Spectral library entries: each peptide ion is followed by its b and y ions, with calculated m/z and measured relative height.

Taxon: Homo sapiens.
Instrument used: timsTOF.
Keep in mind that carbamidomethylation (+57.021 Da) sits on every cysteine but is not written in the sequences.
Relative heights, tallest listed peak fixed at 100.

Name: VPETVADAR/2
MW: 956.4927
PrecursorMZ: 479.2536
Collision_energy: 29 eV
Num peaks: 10
246.156 16 y2
361.183 42 y3
427.219 16 b4
432.220 13 y4
526.287 12 b5
531.289 30 y5
632.336 100 y6
712.351 10 b7
761.379 81 y7
858.432 37 y8

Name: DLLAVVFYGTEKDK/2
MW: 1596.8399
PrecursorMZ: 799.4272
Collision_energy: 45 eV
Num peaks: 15
229.118 46 b2
342.202 88 b3
390.235 43 y3
413.239 33 b4
512.308 71 b5
519.277 48 y4
611.376 22 b6
620.325 49 y5
677.346 100 y6
758.445 56 b7
840.410 43 y7
987.478 73 y8
1086.547 34 y9
1185.615 57 y10
1256.652 9 y11

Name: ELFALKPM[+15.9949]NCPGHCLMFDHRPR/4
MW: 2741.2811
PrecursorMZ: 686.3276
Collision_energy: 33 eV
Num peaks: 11
283.169 71 y4^2+
390.202 43 b3
565.332 85 y4
574.324 23 b5
713.335 67 y11^2+
761.861 62 y12^2+
841.877 100 y13^2+
898.898 73 y14^2+
1020.942 24 y16^2+
1089.486 76 b18^2+
1220.580 50 b10

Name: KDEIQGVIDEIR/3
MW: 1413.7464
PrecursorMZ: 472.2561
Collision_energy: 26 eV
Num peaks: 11
373.172 60 b3
417.246 47 y3
486.256 67 b4
532.273 100 y4
614.314 18 b5
645.357 84 y5
671.336 47 b6
744.425 6 y6
770.404 43 b7
801.446 55 y7
1127.558 44 b10

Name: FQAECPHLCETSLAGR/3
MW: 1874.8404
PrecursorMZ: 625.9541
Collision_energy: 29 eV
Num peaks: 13
276.134 34 b2
347.171 24 b3
503.294 39 y5
572.282 16 y10^2+
604.341 10 y6
620.809 36 y11^2+
700.824 27 y12^2+
733.384 25 y7
765.345 28 y13^2+
800.864 100 y14^2+
864.893 10 y15^2+
893.415 41 y8
1006.499 39 y9

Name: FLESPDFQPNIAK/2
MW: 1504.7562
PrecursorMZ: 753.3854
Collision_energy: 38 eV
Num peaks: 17
218.150 13 y2
261.160 27 b2
331.234 14 y3
390.202 15 b3
445.277 19 y4
477.234 18 b4
542.330 100 y5
670.388 19 y6
689.314 9 b6
817.457 15 y7
932.484 13 y8
964.441 16 b8
1029.536 32 y9
1116.568 12 y10
1175.537 16 b10
1245.611 20 y11
1358.695 11 y12

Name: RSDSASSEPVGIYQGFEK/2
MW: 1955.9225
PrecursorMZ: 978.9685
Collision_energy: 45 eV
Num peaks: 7
480.245 66 y4
771.367 13 y6
820.343 65 b8
884.451 100 y7
1137.594 56 y10
1186.570 100 b12
1353.668 59 y12

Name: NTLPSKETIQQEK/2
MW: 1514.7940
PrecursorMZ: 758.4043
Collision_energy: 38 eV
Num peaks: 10
216.098 64 b2
329.182 99 b3
532.273 100 y4
746.404 67 y6
875.447 84 y7
1003.542 70 y8
1090.574 70 y9
1187.627 71 y10
1240.653 71 b11
1300.711 55 y11